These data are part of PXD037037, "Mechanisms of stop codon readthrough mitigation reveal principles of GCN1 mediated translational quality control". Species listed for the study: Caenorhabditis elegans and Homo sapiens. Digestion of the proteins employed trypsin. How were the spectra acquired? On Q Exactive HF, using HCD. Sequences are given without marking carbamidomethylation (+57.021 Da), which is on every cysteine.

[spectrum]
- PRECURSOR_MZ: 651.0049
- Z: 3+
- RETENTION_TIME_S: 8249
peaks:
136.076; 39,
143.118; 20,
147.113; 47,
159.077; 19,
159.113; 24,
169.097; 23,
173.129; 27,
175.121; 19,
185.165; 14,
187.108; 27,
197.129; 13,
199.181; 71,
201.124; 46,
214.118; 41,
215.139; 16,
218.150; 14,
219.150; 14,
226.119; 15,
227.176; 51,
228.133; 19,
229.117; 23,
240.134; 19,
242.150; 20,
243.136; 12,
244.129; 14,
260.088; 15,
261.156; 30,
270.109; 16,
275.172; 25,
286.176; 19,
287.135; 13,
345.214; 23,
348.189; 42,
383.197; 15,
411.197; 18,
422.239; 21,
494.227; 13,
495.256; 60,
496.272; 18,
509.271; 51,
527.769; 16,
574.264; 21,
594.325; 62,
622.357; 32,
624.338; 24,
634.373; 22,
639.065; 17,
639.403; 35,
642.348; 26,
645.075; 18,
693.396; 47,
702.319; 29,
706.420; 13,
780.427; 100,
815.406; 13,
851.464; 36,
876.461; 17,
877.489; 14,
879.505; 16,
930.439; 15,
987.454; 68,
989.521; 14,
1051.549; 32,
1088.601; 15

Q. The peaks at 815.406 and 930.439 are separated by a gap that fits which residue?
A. Peak-to-peak difference 115.033; matches aspartate (D), residue mass 115.027.

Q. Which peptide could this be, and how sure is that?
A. TTAHYQLDGLASVVFSNK, 99%

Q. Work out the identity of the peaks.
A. 136.076 (imm(Y)), 147.113 (y1), 242.150 (internal GLA), 244.129 (y2-NH3), 261.156 (y2), 286.176 (internal SVV), 348.189 (y3), 411.197 (b4), 494.227 (b9(2+)), 495.256 (y4), 574.264 (b5), 594.325 (y5), 693.396 (y6), 702.319 (b6), 780.427 (y7), 815.406 (b7), 851.464 (y8), 930.439 (b8), 987.454 (b9)

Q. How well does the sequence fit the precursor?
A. Calc. m/z 651.0022, error +4.2 ppm.

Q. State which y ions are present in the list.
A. y1, y2, y3, y4, y5, y6, y7 and y8.

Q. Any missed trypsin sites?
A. Missed cleavages: none.

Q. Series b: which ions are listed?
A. b4, b5, b6, b7, b8 and b9.